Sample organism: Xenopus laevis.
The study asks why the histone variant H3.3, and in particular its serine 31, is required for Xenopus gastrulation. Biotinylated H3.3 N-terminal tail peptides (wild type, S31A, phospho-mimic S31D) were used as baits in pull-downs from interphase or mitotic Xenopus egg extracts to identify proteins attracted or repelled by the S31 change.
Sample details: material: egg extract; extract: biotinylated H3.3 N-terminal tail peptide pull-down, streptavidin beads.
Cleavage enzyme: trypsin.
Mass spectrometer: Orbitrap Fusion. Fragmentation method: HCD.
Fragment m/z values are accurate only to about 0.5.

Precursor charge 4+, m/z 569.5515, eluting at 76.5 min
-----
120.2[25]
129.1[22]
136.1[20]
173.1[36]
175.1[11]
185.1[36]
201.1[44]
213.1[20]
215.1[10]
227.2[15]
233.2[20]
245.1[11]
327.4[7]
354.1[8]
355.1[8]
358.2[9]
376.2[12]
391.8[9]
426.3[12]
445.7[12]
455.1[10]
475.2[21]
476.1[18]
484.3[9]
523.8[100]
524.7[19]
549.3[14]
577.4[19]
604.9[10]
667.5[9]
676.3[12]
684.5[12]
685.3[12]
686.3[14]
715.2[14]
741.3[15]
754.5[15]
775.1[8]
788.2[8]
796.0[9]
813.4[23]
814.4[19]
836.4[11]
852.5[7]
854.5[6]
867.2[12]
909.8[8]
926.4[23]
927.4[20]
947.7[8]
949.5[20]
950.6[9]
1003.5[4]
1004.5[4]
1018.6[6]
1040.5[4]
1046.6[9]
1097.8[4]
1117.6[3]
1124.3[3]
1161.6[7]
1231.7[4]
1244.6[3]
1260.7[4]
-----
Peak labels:
175.1 → y1+ +R
852.5 → y6+
949.5 → y7+ +P
1046.6 → y8+ +P
523.8 → y8++
1161.6 → y9+ +D
484.3 → b4+
741.3 → b6+ +QE
854.5 → b7+ +L
926.4 → b15++
836.4 → b7-H2O+
120.2 → immonium F
950.6 → y7+ isotope
Potential peptides:
* EKPEQELFIDPPWLQHLR [near certain]
Modifications: none
Calculated mass: 2274.1797 Da
Precursor error: -1.2 ppm
Explained intensity: 27%
Bond coverage: 9 of 17
Residues whose order the peaks leave open: E1-E4, Q5-E6, F8-I9, W13-Q15, H16-L17